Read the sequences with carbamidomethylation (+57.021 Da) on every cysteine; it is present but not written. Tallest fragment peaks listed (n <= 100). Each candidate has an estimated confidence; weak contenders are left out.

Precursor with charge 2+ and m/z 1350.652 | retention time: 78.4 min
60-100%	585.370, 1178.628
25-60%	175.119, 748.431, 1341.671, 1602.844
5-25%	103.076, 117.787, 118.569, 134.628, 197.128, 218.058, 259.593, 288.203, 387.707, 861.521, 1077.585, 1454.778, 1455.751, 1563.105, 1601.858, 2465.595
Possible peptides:
1) GCLSSSFSCLFLYTSELYPTVIR (90%)
Mods: only the fixed ones
Calculated monoisotopic mass: 2699.2975 Da
Intensity explained: 67%
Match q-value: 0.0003
Protein match: Organic anion transporter 3 (SLC22A8, Q8TCC7)
Protein's organism: Homo sapiens
Observed mass: 2699.289 Da
Fragment assignments:
| m/z | ion |
|---|---|
| 175.119 | y_1 |
| 288.203 | y_2 |
| 585.370 | y_5 |
| 748.431 | y_6 |
| 861.521 | y_7 |
| 1077.585 | y_9 |
| 1178.628 | y_10 |
| 1454.778 | y_12 |
| 1601.858 | y_13 |
| 218.058 | b_2 |
| 1341.671 | precursor-H2O 2+ |

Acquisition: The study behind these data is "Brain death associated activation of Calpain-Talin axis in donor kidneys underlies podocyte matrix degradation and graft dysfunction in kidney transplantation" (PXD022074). The biological source of the sample is Homo sapiens. Conditions of this sample: run type: fraction series; material: kidney cortex biopsy, pooled; fraction: gel slice 08. Proteolysis: trypsin. The measurements were made on Q Exactive HF.